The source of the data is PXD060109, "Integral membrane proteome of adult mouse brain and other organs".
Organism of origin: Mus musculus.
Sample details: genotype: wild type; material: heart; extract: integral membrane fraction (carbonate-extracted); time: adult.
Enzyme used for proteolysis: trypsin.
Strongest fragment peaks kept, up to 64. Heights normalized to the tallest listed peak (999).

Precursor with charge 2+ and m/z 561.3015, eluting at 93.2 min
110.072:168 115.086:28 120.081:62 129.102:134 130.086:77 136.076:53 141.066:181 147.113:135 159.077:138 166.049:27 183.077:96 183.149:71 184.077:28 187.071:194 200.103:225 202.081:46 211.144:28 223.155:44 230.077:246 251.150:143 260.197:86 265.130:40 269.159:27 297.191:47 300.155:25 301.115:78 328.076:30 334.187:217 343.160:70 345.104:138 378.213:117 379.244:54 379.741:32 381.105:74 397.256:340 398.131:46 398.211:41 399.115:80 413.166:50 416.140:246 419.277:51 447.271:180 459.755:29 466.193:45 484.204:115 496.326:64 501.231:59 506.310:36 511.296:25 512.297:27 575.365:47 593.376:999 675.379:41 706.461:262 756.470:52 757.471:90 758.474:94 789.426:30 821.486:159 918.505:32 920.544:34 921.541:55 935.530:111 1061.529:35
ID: ADNDLPVHLK - 99%
Mods: none
Formula: C49H80N14O16
Calculated mass: 1120.5877 Da
Share of listed intensity explained: 70%
Observed mass: 1120.588 Da
Stretches of unproven order: A1-D2
Fragment ions: 147.113 (y1), 260.197 (y2), 397.256 (y3), 496.326 (y4), 593.376 (y5), 297.191 (y5^2+), 706.461 (y6), 821.486 (y7), 935.530 (y8), 187.071 (b2), 301.115 (b3), 416.140 (b4), 129.102 (y1-18), 130.086 (y1-17), 379.244 (y3-18), 918.505 (y8-17), 459.755 (y8-17^2+), 398.131 (b4-18), 399.115 (b4-17), 159.077 (a2), 183.149 (int(LP-28)), 202.081 (int(DN-28)), 211.144 (int(LP)), 223.155 (int(HL-28)), 230.077 (int(DN)), 251.150 (int(HL)), 334.187 (int(PVH)), 343.160 (int(NDL)), 345.104 (int(DND)), 447.271 (int(LPVH)), 110.072 (H immonium)